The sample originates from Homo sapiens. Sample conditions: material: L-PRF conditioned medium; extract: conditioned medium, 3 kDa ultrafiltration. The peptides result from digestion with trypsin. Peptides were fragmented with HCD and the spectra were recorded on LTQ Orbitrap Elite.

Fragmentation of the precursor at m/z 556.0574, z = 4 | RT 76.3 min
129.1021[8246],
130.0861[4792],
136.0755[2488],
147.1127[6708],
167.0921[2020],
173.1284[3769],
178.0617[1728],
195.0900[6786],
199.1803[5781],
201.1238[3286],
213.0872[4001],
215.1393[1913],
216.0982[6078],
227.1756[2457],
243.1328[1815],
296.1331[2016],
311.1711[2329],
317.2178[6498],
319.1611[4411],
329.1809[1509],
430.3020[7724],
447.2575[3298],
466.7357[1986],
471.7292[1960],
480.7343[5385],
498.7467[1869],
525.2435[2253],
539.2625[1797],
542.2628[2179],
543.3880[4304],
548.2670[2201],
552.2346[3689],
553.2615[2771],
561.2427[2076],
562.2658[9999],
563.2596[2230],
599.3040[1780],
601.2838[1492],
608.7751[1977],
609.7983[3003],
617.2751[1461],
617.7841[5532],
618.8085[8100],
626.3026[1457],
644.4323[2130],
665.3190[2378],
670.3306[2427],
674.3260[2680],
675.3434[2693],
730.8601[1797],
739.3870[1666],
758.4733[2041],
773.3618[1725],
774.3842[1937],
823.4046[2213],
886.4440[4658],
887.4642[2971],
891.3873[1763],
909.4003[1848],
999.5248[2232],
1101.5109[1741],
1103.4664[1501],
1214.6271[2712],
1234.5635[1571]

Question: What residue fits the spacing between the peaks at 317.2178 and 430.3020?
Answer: Subtraction gives 113.0842, which matches the residue mass of leucine or isoleucine (L/I) (113.0841).

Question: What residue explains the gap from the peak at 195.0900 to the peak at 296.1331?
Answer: Gap 101.0431: threonine (T), residue mass 101.0477.

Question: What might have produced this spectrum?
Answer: GHTQTVQAHYILNGGTLLGLK
Confidence: firm

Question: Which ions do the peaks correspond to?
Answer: 562.27: b10++; 129.10: y1-H2O; 618.81: b11++; 430.30: y4; 195.09: b2; 147.11: y1; 317.22: y3; 216.10: int GGT; 199.18: int IL-CO; 480.73: b9++; 130.09: y1-NH3; 543.39: y5; 173.13: int TV-CO; 201.12: int TV; 609.80: b11-H2O++; 553.26: b10-H2O++; 675.34: b12++; 136.08: imm(Y); 227.18: int IL; 311.17: int QTV-H2O; 525.24: b5; 823.40: b8; 644.43: y6; 758.47: y8; 167.09: a2; 296.13: b3; 471.73: b9-H2O++; 215.14: int TL; 329.18: int QTV

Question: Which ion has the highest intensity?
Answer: It is b10++ at m/z 562.2658: the first 10 residues (GHTQTVQAHY), charge 2+.

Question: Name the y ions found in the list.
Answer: y1, y3, y4, y5, y6 and y8.